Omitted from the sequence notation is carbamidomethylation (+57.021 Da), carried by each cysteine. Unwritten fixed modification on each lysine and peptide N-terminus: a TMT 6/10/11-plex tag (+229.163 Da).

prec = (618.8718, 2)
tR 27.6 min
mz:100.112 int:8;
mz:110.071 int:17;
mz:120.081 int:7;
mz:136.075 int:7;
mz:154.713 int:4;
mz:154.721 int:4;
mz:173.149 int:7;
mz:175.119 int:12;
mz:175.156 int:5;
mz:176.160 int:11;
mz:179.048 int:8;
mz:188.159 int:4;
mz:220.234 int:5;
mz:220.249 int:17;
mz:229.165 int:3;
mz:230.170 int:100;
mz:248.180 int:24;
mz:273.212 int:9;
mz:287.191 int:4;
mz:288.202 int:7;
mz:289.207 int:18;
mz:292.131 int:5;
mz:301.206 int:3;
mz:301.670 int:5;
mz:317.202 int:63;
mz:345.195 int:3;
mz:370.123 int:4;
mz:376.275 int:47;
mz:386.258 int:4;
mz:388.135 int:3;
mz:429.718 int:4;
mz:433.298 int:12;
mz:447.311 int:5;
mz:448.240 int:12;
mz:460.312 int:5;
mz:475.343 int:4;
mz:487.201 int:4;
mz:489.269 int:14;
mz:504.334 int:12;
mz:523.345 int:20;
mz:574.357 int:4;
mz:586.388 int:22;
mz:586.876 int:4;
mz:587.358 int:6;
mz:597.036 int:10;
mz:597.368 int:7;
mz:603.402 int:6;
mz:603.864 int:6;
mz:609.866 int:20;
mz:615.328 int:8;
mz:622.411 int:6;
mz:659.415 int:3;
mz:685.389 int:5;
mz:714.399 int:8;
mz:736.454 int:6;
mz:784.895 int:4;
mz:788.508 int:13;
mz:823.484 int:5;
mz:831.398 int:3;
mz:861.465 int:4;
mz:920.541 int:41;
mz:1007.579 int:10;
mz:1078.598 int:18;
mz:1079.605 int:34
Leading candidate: SPSNVFK
Est. probability: 99%
Other possibilities: none in contention
Molecular formula: C51[13C]8H95N11[15N]2O15; Theoretical neutral mass: 1235.7280 Da; Error: +0.9 ppm; Cleavages seen: 6 of 6; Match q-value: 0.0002; Protein match: DUF3536 domain-containing protein (DQK91_14060, A0A6P1ZH06); Species: Oceanidesulfovibrio marinus; Neutral mass: 1235.729 Da; Order not fixed by the main ion series: none
Labelled peaks: 120.081 -> imm F; 230.170 -> cleaved tag; 289.207 -> a1; 317.202 -> b1; 376.275 -> y1; 386.258 -> a2; 523.345 -> y2; 609.866 -> precursor-18(2+); 615.328 -> b4; 622.411 -> y3; 714.399 -> b5; 736.454 -> y4; 823.484 -> y5; 861.465 -> b6; 920.541 -> y6

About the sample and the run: The origin of the sample is Oceanidesulfovibrio marinus. Sample conditions: run type: fraction series; strain: CS1; material: cells. The digest was prepared with trypsin. The spectra come from Q Exactive Plus, and fragmentation was by HCD.